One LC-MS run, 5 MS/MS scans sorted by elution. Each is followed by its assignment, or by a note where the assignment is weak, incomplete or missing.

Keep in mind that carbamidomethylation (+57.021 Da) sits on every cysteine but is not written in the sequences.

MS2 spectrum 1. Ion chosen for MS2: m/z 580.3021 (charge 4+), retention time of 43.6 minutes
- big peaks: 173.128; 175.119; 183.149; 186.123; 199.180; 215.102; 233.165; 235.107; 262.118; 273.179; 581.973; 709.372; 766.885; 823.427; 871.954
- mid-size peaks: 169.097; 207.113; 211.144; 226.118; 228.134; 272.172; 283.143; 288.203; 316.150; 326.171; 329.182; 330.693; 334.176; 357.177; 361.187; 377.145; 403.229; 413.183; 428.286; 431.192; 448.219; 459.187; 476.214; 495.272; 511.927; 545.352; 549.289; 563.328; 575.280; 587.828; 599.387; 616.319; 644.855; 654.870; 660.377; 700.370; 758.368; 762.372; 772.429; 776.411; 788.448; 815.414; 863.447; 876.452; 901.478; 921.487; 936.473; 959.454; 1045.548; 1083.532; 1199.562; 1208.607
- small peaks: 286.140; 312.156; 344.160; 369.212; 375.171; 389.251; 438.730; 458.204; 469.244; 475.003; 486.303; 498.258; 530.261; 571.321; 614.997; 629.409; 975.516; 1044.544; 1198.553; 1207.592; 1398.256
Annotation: 175.12 -> y(1), 288.20 -> y(2), 545.35 -> y(4), 273.18 -> y(4)^2+, 660.38 -> y(5), 330.69 -> y(5)^2+, 876.45 -> y(7), 438.73 -> y(7)^2+, 495.27 -> y(8)^2+, 587.83 -> y(10)^2+, 644.86 -> y(11)^2+, 709.37 -> y(12)^2+, 766.89 -> y(13)^2+, 823.43 -> y(14)^2+, 549.29 -> y(14)^3+, 871.95 -> y(15)^2+, 921.49 -> y(16)^2+, 215.10 -> b(2), 476.21 -> b(4), 575.28 -> b(5), 700.37 -> y(12)-18^2+, 863.45 -> y(15)-17^2+, 344.16 -> b(3)-18, 458.20 -> b(4)-18, 459.19 -> b(4)-17, 334.18 -> a(3), 448.22 -> a(4), 183.15 -> internal-PL-28, 186.12 -> internal-GK, 211.14 -> internal-PL, 262.12 -> internal-FN, 326.17 -> internal-PLD, 361.19 -> internal-FNV, 377.15 -> internal-DFN
Interpretation: VDFNVPLDENGKITDDTRIR picked at isotope +1 - 0.99
Chemical formula: C99H161N29O35; Measured neutral mass: 2317.179 Da (M+1 peak); Order taken from the database: V1-D2, F3-N4, G11-K12, T14-D15, T17-R18

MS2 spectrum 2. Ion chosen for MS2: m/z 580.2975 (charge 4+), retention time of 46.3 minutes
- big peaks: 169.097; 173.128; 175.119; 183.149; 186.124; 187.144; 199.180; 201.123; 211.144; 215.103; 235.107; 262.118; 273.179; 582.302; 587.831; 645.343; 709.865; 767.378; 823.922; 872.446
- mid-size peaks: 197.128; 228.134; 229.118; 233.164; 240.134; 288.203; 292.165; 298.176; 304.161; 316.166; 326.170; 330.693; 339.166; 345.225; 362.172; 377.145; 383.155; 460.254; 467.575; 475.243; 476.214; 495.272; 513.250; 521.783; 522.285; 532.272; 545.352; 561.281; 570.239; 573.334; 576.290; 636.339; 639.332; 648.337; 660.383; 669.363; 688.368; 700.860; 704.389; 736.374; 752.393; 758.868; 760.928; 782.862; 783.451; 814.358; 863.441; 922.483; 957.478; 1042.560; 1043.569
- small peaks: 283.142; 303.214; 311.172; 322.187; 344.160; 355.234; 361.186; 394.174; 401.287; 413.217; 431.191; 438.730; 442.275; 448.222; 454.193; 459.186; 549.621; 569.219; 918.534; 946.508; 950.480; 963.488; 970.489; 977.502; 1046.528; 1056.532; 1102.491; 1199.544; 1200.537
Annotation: 175.12 -> y(1), 288.20 -> y(2), 545.35 -> y(4), 273.18 -> y(4)^2+, 660.38 -> y(5), 330.69 -> y(5)^2+, 438.73 -> y(7)^2+, 495.27 -> y(8)^2+, 587.83 -> y(10)^2+, 645.34 -> y(11)^2+, 709.87 -> y(12)^2+, 767.38 -> y(13)^2+, 823.92 -> y(14)^2+, 549.62 -> y(14)^3+, 872.45 -> y(15)^2+, 215.10 -> b(2), 362.17 -> b(3), 476.21 -> b(4), 636.34 -> y(11)-18^2+, 700.86 -> y(12)-18^2+, 758.87 -> y(13)-17^2+, 863.44 -> y(15)-18^2+, 970.49 -> y(17)-17^2+, 344.16 -> b(3)-18, 459.19 -> b(4)-17, 448.22 -> a(4), 311.17 -> internal-NVP, 326.17 -> internal-PLD, 361.19 -> internal-FNV, 377.15 -> internal-DFN, 570.24 -> internal-PLDEN[Deamidated]
Interpretation: VDFNVPLDEN[Deamidated]GKITDDTRIR - 0.99
Chemical formula: C99H160N28O36; Measured neutral mass: 2317.161 Da; Order taken from the database: V1-D2, G11-K12, T14-D15, T17-R18

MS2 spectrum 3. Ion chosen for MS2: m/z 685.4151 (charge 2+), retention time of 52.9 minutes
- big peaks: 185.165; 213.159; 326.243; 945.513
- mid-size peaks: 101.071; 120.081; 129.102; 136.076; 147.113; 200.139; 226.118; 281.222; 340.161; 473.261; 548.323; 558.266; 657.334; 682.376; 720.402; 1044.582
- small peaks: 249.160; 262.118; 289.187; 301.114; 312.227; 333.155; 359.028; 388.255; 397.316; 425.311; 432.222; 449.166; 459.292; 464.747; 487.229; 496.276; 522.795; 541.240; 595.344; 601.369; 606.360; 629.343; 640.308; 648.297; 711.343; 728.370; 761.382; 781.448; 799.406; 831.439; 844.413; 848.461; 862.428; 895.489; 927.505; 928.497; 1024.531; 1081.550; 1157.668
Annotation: 147.11 -> y(1), 289.19 -> y(3), 388.26 -> y(4), 459.29 -> y(5), 606.36 -> y(6), 720.40 -> y(7), 848.46 -> y(8), 945.51 -> y(9), 473.26 -> y(9)^2+, 1044.58 -> y(10), 522.80 -> y(10)^2+, 1157.67 -> y(11), 213.16 -> b(2), 326.24 -> b(3), 425.31 -> b(4), 129.10 -> y(1)-18, 200.14 -> y(2)-18, 831.44 -> y(8)-17, 464.75 -> y(9)-17^2+, 185.17 -> a(2), 397.32 -> a(4), 226.12 -> internal-PQ, 262.12 -> internal-NF, 333.16 -> internal-NFA, 340.16 -> internal-PQN, 432.22 -> internal-NFAV, 487.23 -> internal-PQNF, 558.27 -> internal-PQNFA, 657.33 -> internal-PQNFAV, 101.07 -> imm Q, 120.08 -> imm F
Interpretation: VLIVPQNFAVAAK - 0.99
Chemical formula: C65H108N16O16; Measured neutral mass: 1368.816 Da; Order taken from the database: V1-L2

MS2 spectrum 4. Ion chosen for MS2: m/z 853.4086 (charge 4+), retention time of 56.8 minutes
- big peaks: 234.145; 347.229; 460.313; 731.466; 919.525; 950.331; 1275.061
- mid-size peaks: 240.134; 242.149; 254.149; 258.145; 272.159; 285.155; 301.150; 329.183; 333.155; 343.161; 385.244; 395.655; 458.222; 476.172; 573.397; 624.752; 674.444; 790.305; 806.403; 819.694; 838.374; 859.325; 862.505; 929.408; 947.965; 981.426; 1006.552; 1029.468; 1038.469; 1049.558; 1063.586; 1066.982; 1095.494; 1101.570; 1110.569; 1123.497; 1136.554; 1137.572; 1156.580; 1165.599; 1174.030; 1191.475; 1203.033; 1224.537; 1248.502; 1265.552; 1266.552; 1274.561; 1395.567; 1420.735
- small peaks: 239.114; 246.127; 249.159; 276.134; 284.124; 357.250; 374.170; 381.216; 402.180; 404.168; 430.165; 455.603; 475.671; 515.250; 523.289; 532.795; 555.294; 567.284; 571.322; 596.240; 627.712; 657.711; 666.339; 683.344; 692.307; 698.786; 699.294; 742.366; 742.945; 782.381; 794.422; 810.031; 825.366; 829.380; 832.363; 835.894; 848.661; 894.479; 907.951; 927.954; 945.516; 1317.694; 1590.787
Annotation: 234.15 -> y(2), 347.23 -> y(3), 460.31 -> y(4), 573.40 -> y(5), 674.44 -> y(6), 731.47 -> y(7), 862.51 -> y(8), 919.53 -> y(9), 1006.55 -> y(10), 1063.59 -> y(11), 258.15 -> b(2), 329.18 -> b(3), 458.22 -> b(4), 515.25 -> b(5), 790.31 -> b(7), 395.66 -> b(7)^2+, 950.33 -> b(8), 475.67 -> b(8)^2+, 1191.48 -> b(10), 596.24 -> b(10)^2+, 1248.50 -> b(11), 624.75 -> b(11)^2+, 1395.57 -> b(12), 981.43 -> b(17)^2+, 1123.50 -> b(21)^2+, 1174.03 -> b(22)^2+, 1274.56 -> b(25)^2+, 523.29 -> y(11)-18^2+, 1317.69 -> y(15)-18, 1101.57 -> y(23)-17^2+, 1165.60 -> y(24)-17^2+, 240.13 -> b(2)-18, 1265.55 -> b(25)-18^2+, 848.66 -> p-18^4+, 239.11 -> internal-TH, 242.15 -> internal-LQ, 254.15 -> internal-GTL-18, 272.16 -> internal-GTL, 276.13 -> internal-FQ, 285.16 -> internal-LGGG, 333.16 -> internal-QGF, 385.24 -> internal-GTLL, 402.18 -> internal-CLQ, 476.17 -> b(8)^2+ 13C, 1275.06 -> b(25)^2+ 13C
Interpretation: KEAEGCDCLQGFQITHSLGGGTGSGMGTLLISK picked at isotope +1 - 0.50; alternatively KEAEGCDCLQGFQ[Deamidated]ITHSLGGGTGSGMGTLLISK - 0.30
The extra dalton could be deamidation or an isotope peak.
Measured neutral mass: 3409.605 Da (M+1 peak)

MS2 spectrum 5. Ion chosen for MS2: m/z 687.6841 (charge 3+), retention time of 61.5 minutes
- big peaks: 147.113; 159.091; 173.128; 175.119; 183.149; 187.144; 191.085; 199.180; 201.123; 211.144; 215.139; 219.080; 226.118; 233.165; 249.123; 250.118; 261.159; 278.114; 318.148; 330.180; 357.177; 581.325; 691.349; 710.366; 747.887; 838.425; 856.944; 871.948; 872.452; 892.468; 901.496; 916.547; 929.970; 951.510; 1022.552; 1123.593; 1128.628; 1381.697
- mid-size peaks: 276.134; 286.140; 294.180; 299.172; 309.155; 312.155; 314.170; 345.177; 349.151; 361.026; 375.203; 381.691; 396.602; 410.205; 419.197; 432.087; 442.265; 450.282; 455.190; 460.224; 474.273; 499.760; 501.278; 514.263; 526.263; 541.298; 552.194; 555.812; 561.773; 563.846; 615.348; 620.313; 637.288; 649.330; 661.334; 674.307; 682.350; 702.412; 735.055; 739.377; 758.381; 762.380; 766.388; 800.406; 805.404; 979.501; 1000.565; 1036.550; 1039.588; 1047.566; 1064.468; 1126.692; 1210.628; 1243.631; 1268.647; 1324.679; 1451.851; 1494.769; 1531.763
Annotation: 175.12 -> y(1), 450.28 -> y(3), 581.33 -> y(4), 710.37 -> y(5), 838.43 -> y(6), 951.51 -> y(7), 1022.55 -> y(8), 1123.59 -> y(9), 1210.63 -> y(10), 1324.68 -> y(11), 1381.70 -> y(12), 691.35 -> y(12)^2+, 1494.77 -> y(13), 747.89 -> y(13)^2+, 871.95 -> y(15)^2+, 219.08 -> b(2), 318.15 -> b(3), 419.20 -> b(4), 682.35 -> y(12)-18^2+, 739.38 -> y(13)-17^2+, 615.35 -> b(6)-64, 661.33 -> b(6)-18, 191.09 -> a(2), 872.45 -> y(15)^2+ 13C
Interpretation: M[Oxidation]AVTFIGNSTAIQEMFKR picked at isotope +1 - 0.90; alternatively MSVTFIGNSTAIQEMFKR picked at isotope +1 - 0.10
Different peptides fit this precursor.
Chemical formula: C90H146N24O27S2; Measured neutral mass: 2060.030 Da (M+1 peak); Order taken from the database: M1-A2, F16-K17

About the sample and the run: The digesting enzyme was trypsin. The instrument was Q Exactive HF.